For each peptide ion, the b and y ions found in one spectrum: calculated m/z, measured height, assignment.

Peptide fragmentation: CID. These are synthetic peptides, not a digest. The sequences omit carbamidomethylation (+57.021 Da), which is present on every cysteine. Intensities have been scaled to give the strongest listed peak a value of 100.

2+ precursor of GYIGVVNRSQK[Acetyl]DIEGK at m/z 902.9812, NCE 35
333.177	11	y(3)+
334.176	3	b(3)+
391.198	5	b(4)+
446.261	33	y(4)+
490.266	8	b(5)+
551.796	1	y(9)++
561.288	22	y(5)+
589.334	5	b(6)+
608.818	3	y(10)++
622.841	3	b(11)++
658.352	8	y(11)++
680.354	9	b(12)++
703.377	1	b(7)+
707.886	5	y(12)++
731.393	16	y(6)+
736.896	26	b(13)++
792.939	17	y(14)++
801.418	5	b(14)++
829.928	4	b(15)++
859.478	27	b(8)+
874.471	6	y(15)++
946.510	24	b(9)+
1074.569	29	b(10)+
1102.585	8	y(9)+
1216.628	27	y(10)+
1244.675	42	b(11)+
1315.696	24	y(11)+
1359.702	100	b(12)+
1414.765	3	y(12)+
1471.786	13	y(13)+
1472.786	61	b(13)+
1584.870	4	y(14)+
1601.828	62	b(14)+
1658.850	9	b(15)+

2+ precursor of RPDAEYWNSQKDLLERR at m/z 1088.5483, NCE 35
331.220	3	y(2)+
369.188	15	b(3)+
569.268	8	b(5)+
686.431	41	y(5)+
732.331	2	b(6)+
801.458	7	y(6)+
804.418	2	y(12)++
904.458	10	y(14)++
918.410	2	b(7)+
961.971	24	y(15)++
1001.492	100	b(16)++
1010.498	100	y(16)++
1032.453	10	b(8)+
1057.611	7	y(8)+
1144.643	7	y(9)+
1247.544	2	b(10)+
1375.639	8	b(11)+
1490.666	59	b(12)+
1607.829	7	y(12)+
1807.909	24	y(14)+
1845.877	17	b(15)+
1922.936	19	y(15)+

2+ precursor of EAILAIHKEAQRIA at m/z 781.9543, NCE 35
314.171	8	b(3)+
359.240	8	y(3)+
408.240	2	y(7)++
427.255	6	b(4)+
438.769	2	b(8)++
476.770	9	y(8)++
487.299	8	y(4)+
498.292	20	b(5)+
533.312	8	y(9)++
558.336	27	y(5)+
568.830	8	y(10)++
602.838	3	b(11)++
611.376	6	b(6)+
625.372	30	y(11)++
680.888	41	b(12)++
681.914	22	y(12)++
687.378	52	y(6)+
717.433	20	y(13)++
737.430	62	b(13)++
748.435	25	b(7)+
815.473	56	y(7)+
876.530	20	b(8)+
952.532	100	y(8)+
1005.573	11	b(9)+
1065.616	39	y(9)+
1076.610	6	b(10)+
1136.653	30	y(10)+
1204.668	8	b(11)+
1249.738	8	y(11)+

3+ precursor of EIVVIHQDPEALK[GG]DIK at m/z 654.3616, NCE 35
243.134	5	b(2)+
260.197	20	y(2)+
342.202	4	b(3)+
365.727	4	y(5)++
375.224	9	y(3)+
401.245	4	y(6)++
410.240	2	b(7)++
441.271	4	b(4)+
465.766	8	y(7)++
467.753	21	b(8)++
514.293	100	y(8)++
516.280	8	b(9)++
554.355	5	b(5)+
571.806	9	y(9)++
580.801	2	b(10)++
616.320	21	b(11)++
617.362	22	y(4)+
635.836	62	y(10)++
672.862	4	b(12)++
691.414	2	b(6)+
704.365	10	y(11)++
730.446	13	y(5)+
760.907	20	y(12)++
801.483	14	y(6)+
810.441	25	y(13)++
819.472	6	b(7)+
851.444	37	b(14)++
859.975	52	y(14)++
907.986	9	b(15)++
916.517	40	y(15)++
930.525	5	y(7)+
934.499	39	b(8)+
1027.578	3	y(8)+
1031.552	3	b(9)+
1142.605	3	y(9)+
1160.595	2	b(10)+

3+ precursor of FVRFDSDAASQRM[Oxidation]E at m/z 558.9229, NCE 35
247.144	2	b(2)+
290.131	4	y(4)++
295.096	4	y(2)+
333.647	25	y(5)++
369.166	25	y(6)++
376.690	2	b(6)++
403.245	3	b(3)+
404.685	6	y(7)++
434.203	13	b(7)++
451.197	27	y(3)+
462.198	3	y(8)++
469.722	42	b(8)++
505.714	100	y(9)++
548.757	76	b(10)++
550.314	52	b(4)+
579.255	51	y(4)+
612.786	23	b(11)++
665.341	5	b(5)+
666.288	76	y(5)+
690.836	18	b(12)++
714.812	6	y(12)++
737.325	19	y(6)+
752.373	3	b(6)+
764.354	14	b(13)++
808.362	3	y(7)+
867.400	15	b(7)+
938.437	18	b(8)+
1009.474	13	b(9)+
1010.421	6	y(9)+
1096.506	2	b(10)+

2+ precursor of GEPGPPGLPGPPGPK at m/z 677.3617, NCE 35
507.293	10	y(11)++
584.330	100	y(13)++
649.367	6	y(7)+
705.357	4	b(8)+
1013.578	1	y(11)+

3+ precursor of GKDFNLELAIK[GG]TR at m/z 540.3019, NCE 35
175.119	5	y(1)+
186.124	7	b(2)+
259.656	5	y(3)++
276.167	25	y(2)+
301.151	2	b(3)+
316.198	25	y(4)++
338.177	3	b(6)++
351.716	23	y(5)++
402.698	5	b(7)++
408.259	17	y(6)++
448.219	4	b(4)+
459.240	8	b(8)++
472.780	5	y(7)++
494.759	17	b(9)++
518.305	100	y(3)+
529.322	13	y(8)++
551.301	5	b(10)++
562.262	3	b(5)+
586.343	2	y(9)++
631.389	82	y(4)+
659.878	5	y(10)++
672.370	14	b(11)++
675.346	10	b(6)+
702.426	49	y(5)+
717.391	26	y(11)++
722.893	11	b(12)++
781.438	1	y(12)++
804.389	22	b(7)+
815.510	16	y(6)+
917.473	16	b(8)+
944.552	4	y(7)+
988.510	21	b(9)+
1101.594	4	b(10)+